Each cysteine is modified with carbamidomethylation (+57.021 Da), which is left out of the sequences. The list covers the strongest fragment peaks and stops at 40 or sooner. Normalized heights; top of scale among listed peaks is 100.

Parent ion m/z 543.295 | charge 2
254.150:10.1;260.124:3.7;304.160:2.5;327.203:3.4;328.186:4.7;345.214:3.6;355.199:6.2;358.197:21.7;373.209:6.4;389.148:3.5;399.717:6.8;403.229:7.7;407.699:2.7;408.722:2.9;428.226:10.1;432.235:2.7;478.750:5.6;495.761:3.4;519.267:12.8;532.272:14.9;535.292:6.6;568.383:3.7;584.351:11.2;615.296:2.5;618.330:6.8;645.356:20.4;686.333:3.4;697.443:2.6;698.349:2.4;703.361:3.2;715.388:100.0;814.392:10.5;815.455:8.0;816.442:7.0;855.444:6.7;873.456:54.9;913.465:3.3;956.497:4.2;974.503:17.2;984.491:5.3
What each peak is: 584.351: y5, 697.443: y6 +L, 389.148: b3 +MEQ
Peptide candidates:
- MEQLPALQR (0.90)
PTMs: none | Molecular formula: C46H80N14O14S | Calculated monoisotopic mass: 1084.5699 Da | Explained intensity: 4% | Protein match: 3-deoxy-7-phosphoheptulonate synthase (HNV28_28495, A0A7Y4IN52) | Location: 340-348 | Neutral mass: 1084.575 Da | Stretches of unproven order: M1-Q3, P5-R9
Probably co-isolated: LKDEEAQVALEVER [z=3] - 304.160: y2, 403.229: y3, 532.272: y4, 615.296: b5, 645.356: y5, 686.333: b6, 814.392: b7, 913.465: b8

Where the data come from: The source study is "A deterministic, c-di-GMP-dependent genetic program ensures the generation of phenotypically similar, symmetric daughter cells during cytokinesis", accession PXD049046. Sampled organism(s): Myxococcus xanthus. The study asks how the diguanylate cyclase DmxA is recruited to the cell division site in Myxococcus xanthus and how its cytokinesis-timed c-di-GMP burst yields phenotypically similar daughter cells. Proximity labelling with miniTurbo-tagged baits (DmxA, FtsK) versus an sfGFP-miniTurbo control was used in cephalexin-treated cells to find divisome partners. Experimental condition: material: cells; treatment: biotin 100 µM and cephalexin 35 µg/ml; time: 4 h; medium: 1% CTT liquid medium; extract: streptavidin enrichment of biotinylated proteins, on-bead tryptic digest. The digesting enzyme was trypsin. Run on Orbitrap Exploris 480, fragmented with HCD.